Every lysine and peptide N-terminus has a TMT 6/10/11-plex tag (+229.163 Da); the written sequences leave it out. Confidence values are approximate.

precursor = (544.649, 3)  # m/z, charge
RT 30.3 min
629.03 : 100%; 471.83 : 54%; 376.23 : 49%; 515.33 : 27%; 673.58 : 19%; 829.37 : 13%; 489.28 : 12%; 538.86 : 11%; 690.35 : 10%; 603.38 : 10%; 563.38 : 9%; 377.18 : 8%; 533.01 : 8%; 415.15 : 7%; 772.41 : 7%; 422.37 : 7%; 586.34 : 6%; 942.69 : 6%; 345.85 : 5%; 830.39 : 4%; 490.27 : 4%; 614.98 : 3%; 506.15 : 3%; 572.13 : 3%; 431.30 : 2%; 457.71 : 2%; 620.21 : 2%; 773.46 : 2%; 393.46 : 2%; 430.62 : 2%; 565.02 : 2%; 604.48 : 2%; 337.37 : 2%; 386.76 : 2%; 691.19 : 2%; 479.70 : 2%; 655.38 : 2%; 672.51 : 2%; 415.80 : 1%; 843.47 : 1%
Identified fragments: y1 = 376.23, y2 = 489.28, y3 = 603.38, y4 = 690.35, y4^2 = 345.85, y6^2 = 430.62, b5 = 772.41, b6 = 829.37, b7^2 = 471.83, b8^2 = 515.33, b10^2 = 629.03, y3-17 = 586.34, b9-18^2 = 563.38, p-18^3 = 538.86, y1 iso1 = 377.18, y2 iso1 = 490.27, y3 iso1 = 604.48, y4 iso1 = 691.19, b5 iso1 = 773.46, b6 iso1 = 830.39
First choice: ANEEVGISNLK (confident, 99%)
PTMs: only the fixed ones | Chemical formula: C65[13C]8H124N16[15N]2O23 | Theoretical neutral mass: 1630.9296 Da | Intensity explained: 81% | Backbone bonds with an ion: 6 of 10 | From protein: Centrosome and spindle pole-associated protein 1 (CSPP1, Q1MSJ5) | Taxon: Homo sapiens | Measured neutral mass: 1630.925 Da

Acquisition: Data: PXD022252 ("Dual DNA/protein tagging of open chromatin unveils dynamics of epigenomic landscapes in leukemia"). Taxonomy: Homo sapiens. Conditions of this sample: material: nuclear lysate; extract: streptavidin enrichment of biotin-tagged chromatin proteins. Digested with trypsin. Instrument and fragmentation method: LTQ Orbitrap, CID. Fragment m/z values are accurate only to about 0.5.